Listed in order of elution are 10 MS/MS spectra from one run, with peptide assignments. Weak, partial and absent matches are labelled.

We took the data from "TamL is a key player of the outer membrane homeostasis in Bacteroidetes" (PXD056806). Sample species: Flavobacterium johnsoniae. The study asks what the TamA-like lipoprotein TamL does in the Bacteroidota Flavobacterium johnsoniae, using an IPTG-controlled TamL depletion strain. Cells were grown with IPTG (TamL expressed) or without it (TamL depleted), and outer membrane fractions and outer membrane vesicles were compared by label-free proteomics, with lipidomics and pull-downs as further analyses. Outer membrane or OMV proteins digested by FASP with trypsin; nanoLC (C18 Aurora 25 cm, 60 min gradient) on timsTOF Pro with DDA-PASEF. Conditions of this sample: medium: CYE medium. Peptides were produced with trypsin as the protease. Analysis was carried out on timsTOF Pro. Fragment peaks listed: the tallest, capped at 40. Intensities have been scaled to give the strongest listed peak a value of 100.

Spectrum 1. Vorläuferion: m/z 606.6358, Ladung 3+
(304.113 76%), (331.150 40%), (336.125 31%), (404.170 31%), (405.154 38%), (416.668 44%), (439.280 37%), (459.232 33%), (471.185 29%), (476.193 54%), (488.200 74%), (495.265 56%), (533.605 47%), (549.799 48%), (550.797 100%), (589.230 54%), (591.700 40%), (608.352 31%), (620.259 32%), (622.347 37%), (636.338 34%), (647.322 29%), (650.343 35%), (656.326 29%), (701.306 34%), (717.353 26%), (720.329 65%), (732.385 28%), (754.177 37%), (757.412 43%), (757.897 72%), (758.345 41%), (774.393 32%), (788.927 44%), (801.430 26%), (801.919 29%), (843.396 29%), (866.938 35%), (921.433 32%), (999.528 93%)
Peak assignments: y8 = 999.528, y9(2+) = 549.799, y13(2+) = 757.897, b3 = 304.113, b4 = 405.154, b5-H2O = 488.200
Interpretation: SESTTN[Deamidated]VVNIYGNYKK
Reliability: 35%
Next best: other, 65%

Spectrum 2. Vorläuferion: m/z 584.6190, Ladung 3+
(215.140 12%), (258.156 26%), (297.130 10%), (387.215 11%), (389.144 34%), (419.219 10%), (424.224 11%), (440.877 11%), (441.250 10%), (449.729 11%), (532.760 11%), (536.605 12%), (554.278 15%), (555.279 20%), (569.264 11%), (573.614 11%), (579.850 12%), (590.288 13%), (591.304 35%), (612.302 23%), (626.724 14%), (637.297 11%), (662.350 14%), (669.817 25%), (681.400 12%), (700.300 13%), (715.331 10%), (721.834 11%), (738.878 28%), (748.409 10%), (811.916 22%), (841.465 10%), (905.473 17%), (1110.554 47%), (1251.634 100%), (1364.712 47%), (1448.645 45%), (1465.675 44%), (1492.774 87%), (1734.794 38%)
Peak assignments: y6 = 662.350, y8 = 905.473, y10(2+) = 555.279, y12 = 1251.634, y13 = 1364.712, b7 = 700.300, y7-NH3(2+) = 387.215
Interpretation: M[Oxidation]EQ[Ammonia-loss]LAAGFDKTESGLR
Reliability: 40%
Next best: other, 60%

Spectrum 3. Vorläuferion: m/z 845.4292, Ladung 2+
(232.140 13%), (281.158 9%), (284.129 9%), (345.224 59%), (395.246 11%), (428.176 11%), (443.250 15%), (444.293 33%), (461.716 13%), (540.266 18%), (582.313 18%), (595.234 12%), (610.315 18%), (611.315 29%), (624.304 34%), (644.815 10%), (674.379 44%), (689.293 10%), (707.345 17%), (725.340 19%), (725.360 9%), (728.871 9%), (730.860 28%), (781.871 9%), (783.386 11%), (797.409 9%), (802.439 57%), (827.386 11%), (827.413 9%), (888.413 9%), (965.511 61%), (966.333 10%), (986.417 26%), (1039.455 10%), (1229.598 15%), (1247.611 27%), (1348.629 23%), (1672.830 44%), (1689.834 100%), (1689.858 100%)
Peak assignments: y2 = 232.140, y3 = 345.224, y4 = 444.293, y6 = 674.379, y7 = 802.439, y8 = 965.511, y11 = 1247.611, y11(2+) = 624.304, y12 = 1348.629, b4 = 443.250, b5 = 540.266, b6 = 611.315, b7 = 725.340, b8 = 888.413, y11-H2O = 1229.598, b7-H2O = 707.345, prec = 1689.834
Interpretation: LDITN[Ammonia-loss]ANYQTEVLGR
Reliability: 40%
Next best: LDITNAN[Ammonia-loss]YQTEVLGR, 30%; other, 30%
Positional isomers that this scan does not fully resolve.

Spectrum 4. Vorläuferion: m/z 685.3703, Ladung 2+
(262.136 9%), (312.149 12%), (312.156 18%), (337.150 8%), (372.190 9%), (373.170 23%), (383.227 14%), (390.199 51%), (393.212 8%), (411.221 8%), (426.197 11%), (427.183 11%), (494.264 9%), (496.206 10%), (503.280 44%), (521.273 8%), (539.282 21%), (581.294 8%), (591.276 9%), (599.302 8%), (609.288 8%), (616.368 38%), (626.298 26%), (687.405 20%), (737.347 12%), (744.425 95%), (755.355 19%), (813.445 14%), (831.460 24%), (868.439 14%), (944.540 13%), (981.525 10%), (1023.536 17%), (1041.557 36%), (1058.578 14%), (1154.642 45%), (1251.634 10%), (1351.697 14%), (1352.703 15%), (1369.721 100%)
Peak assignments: y2 = 262.136, y3 = 390.199, y4 = 503.280, y5 = 616.368, y6 = 687.405, y7 = 744.425, y8 = 831.460, y9 = 944.540, y10 = 1058.578, b3 = 312.156, b4 = 426.197, b5 = 539.282, y3-H2O = 372.190, y3-NH3 = 373.170, y8-H2O = 813.445, y10-NH3 = 1041.557, y11-NH3 = 1154.642, b5-H2O = 521.273, b6-NH3 = 609.288, b8-NH3 = 737.347
Interpretation: T[Dehydrated]DLNLSGALIQDK
Reliability: 60%
Next best: TD[Dehydrated]LNLSGALIQDK, 30%
Positional isomers that this scan does not fully resolve.

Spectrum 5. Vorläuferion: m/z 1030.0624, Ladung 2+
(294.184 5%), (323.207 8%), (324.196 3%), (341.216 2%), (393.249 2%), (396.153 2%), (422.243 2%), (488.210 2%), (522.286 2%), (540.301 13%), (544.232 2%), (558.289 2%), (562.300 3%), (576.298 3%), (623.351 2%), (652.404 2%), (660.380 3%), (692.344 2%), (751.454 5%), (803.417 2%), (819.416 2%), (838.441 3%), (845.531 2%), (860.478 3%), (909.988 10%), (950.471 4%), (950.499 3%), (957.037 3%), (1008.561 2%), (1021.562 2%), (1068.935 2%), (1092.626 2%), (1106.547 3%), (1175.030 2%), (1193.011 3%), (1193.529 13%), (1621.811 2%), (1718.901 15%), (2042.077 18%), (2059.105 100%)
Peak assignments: y5 = 576.298, y7 = 803.417, y8 = 950.499, y14 = 1621.811, y15 = 1718.901, b3 = 341.216, b6 = 652.404, b9 = 1008.561, y5-H2O = 558.289, y17-H2O(2+) = 957.037, b3-H2O = 323.207, b3-NH3 = 324.196, prec-NH3(2+) = 1021.562, prec = 2059.105
Interpretation: QIVPITVEQTFINEN[Deamidated]GKK
Reliability: 70%
Next best: other, 30%

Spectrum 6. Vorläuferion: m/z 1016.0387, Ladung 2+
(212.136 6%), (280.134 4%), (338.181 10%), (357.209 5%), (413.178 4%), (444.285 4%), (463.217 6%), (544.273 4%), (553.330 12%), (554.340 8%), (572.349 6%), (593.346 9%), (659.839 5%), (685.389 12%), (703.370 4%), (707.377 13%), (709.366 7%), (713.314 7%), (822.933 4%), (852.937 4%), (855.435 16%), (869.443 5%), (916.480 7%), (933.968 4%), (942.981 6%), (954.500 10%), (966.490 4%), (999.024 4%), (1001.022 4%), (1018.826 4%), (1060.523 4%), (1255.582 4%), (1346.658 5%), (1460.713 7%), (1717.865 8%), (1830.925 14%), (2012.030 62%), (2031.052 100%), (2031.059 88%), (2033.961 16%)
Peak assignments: y2 = 338.181, y5 = 593.346, y7 = 855.435, y8 = 954.500, y11 = 1346.658, y12 = 1460.713, y15 = 1717.865, y16 = 1830.925, y17(2+) = 966.490, b7 = 685.389, b6-H2O = 553.330, b10-NH3 = 1060.523, prec = 2031.052
Interpretation: VTLGTVNTQYVFN[Deamidated]GVVYR
Reliability: 75%
Next best: other, 25%

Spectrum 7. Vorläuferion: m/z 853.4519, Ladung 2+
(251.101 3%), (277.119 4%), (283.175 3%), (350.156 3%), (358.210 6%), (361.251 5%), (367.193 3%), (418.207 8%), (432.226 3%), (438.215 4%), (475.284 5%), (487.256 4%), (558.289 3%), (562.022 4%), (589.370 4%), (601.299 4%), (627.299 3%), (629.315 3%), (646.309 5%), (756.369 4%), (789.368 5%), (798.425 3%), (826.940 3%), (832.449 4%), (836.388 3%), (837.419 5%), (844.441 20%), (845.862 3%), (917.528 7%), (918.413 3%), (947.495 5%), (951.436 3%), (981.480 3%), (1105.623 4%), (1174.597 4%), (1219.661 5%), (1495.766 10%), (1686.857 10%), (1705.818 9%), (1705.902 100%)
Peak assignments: y3 = 361.251, y4 = 475.284, y8 = 917.528, y10 = 1105.623, y11 = 1219.661, y13 = 1495.766, b3 = 358.210, b4 = 487.256, b5 = 601.299, b7 = 789.368, b8 = 918.413, prec-H2O(2+) = 844.441, prec = 1705.902
Interpretation: PIFENSTESILNTIK
Reliability: 99%
Modifications: none
Chemical formula: C76H124N18O26
Mass error: -2.4 ppm
Protein: Kdo domain containing protein (SAMN05444388_105263, A0A1M5P7I4)
Taxon: Flavobacterium johnsoniae

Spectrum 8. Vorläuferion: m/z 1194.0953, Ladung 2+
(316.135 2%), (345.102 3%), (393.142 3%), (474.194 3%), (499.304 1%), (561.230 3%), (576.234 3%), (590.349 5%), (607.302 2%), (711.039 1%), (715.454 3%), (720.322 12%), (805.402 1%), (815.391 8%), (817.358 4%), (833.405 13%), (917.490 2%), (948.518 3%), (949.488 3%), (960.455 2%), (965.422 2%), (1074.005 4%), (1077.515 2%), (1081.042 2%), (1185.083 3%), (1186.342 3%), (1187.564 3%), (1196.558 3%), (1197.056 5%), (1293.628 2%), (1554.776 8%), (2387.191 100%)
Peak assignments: y6 = 590.349, y14 = 1554.776, b6 = 720.322, b7 = 833.405, b9 = 1077.515, y12-NH3 = 1293.628, b7-H2O = 815.391, prec-H2O(2+) = 1185.083, prec = 2387.191, internal-DNN[Deamidated] = 345.102, internal-NN[Deamidated]Y = 393.142
Interpretation: LDNN[Deamidated]YVLPFNTFTQEGVTVSK
Reliability: 45%
Next best: LDN[Deamidated]NYVLPFNTFTQEGVTVSK, 40%; other, 15%
Positional isomers that this scan does not fully resolve.
Protein: Hypothetical lipoprotein (Fjoh_0405, A5FMX3)
Taxon: Flavobacterium johnsoniae

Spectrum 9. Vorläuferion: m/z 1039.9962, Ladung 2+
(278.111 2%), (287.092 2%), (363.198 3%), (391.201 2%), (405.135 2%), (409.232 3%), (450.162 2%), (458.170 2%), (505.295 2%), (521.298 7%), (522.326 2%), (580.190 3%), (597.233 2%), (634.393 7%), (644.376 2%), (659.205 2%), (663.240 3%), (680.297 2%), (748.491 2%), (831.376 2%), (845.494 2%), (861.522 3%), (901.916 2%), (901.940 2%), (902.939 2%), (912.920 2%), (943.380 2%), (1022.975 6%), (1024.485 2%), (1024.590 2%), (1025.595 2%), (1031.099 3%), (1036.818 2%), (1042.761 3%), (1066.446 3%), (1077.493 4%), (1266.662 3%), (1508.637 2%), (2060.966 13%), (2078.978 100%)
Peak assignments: y4 = 521.298, y5 = 634.393, y7 = 861.522, y8 = 1024.590, y10 = 1266.662, b2 = 278.111, b4 = 450.162, b5 = 597.233, y3-NH3 = 391.201, prec = 2078.978, y8 M+1 = 1025.595
Interpretation: YNGN[Deamidated]FSEQNYNLLLNFK
Reliability: 55%
Next best: YN[Deamidated]GNFSEQNYNLLLNFK, 35%
Positional isomers that this scan does not fully resolve.
Protein: SusC-like TonB-dependent receptor (Fjoh_0403, A5FMY7)
Taxon: Flavobacterium johnsoniae

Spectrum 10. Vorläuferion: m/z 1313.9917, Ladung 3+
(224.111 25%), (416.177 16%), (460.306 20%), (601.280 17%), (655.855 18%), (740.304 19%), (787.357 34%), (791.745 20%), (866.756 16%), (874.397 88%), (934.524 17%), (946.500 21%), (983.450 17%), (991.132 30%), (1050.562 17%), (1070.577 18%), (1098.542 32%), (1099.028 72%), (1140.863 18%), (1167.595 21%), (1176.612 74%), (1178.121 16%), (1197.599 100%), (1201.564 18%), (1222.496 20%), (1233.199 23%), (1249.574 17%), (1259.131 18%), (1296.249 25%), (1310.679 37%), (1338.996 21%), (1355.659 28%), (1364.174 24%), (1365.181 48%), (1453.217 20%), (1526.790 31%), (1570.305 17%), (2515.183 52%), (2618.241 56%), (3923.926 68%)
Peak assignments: y4 = 460.306, y8 = 934.524, b7 = 601.280, b9 = 787.357, b10 = 874.397, b13 = 1197.599, b14 = 1310.679, internal-TQDA = 416.177
Interpretation: GGGSLTQDASPLIIVDGFPINSM[Oxidation]NDISSSDIETMTVLK as its M+1 isotope
Reliability: 50%
Next best: other, 50%